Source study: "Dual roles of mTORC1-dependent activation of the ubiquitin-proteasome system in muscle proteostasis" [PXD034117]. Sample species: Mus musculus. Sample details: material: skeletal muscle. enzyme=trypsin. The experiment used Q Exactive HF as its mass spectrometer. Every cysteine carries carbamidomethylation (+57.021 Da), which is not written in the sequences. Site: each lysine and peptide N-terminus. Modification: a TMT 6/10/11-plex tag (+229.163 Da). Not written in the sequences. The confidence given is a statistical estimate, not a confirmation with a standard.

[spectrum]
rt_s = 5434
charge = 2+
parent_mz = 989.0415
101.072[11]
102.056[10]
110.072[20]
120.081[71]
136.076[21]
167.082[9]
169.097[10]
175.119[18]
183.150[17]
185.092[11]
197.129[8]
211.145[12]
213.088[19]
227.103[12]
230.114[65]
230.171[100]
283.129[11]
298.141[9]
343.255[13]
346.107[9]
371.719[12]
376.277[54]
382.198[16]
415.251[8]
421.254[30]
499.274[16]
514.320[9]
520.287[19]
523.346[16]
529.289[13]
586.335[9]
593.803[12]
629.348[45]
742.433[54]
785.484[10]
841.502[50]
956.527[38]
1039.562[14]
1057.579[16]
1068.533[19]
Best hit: GQVDLVDTM(ox)AFLVIPN
Reliability: 99%
Elemental formula: C86[13C]4H146N19[15N]O27S
Precursor error: +9.8 ppm
Share of listed intensity explained: 58%
Bonds covered: 8 of 15
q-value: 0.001
Protein: Titin (Ttn, A2ASS6)
Protein positions: 20441-20456
Protein's organism: Mus musculus
Measured neutral mass: 1976.068 Da
Annotated peaks: 101.072: Q immonium; 120.081: F immonium; 183.150: int(IP-CO); 211.145: int(IP); 213.088: y2-NH3; 230.114: y2; 230.171: intact tag; 415.251: b2; 514.320: b3; 629.348: b4; 742.433: b5; 841.502: b6; 956.527: b7; 1039.562: b8-H2O; 1057.579: b8